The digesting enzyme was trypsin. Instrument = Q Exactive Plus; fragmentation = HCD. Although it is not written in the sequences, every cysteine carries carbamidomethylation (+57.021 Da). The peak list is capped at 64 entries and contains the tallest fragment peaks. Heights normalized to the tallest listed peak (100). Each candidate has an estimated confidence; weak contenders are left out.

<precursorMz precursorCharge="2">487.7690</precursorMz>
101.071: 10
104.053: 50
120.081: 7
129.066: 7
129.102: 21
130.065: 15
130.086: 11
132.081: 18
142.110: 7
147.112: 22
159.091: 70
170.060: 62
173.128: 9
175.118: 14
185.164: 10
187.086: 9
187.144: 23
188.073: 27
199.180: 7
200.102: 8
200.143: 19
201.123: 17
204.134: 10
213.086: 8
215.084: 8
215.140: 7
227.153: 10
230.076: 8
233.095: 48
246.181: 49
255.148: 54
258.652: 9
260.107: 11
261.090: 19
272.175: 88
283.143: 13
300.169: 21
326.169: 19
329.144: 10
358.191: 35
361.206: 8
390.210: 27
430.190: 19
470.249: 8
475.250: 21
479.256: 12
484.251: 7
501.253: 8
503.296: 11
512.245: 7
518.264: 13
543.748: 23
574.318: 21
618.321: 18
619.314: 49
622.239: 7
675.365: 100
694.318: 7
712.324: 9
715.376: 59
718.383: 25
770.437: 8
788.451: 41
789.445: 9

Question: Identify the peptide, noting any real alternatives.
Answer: WLTVNDVK [very high]

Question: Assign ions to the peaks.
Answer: 129.102 (y1-H2O), 130.086 (y1-NH3), 147.112 (y1), 159.091 (immonium W), 246.181 (y2), 272.175 (a2), 300.169 (b2), 329.144 (VND internal), 361.206 (y3), 430.190 (TVND internal), 475.250 (y4), 479.256 (precursor-NH3++), 574.318 (y5), 675.365 (y6), 712.324 (b6-NH3), 770.437 (y7-H2O), 788.451 (y7)
Probably co-isolated: MEPDLWGK (2+, m/z 488.23): 204.134 (y2), 261.090 (b2), 390.210 (y3), 503.296 (y4), 618.321 (y5), 715.376 (y6)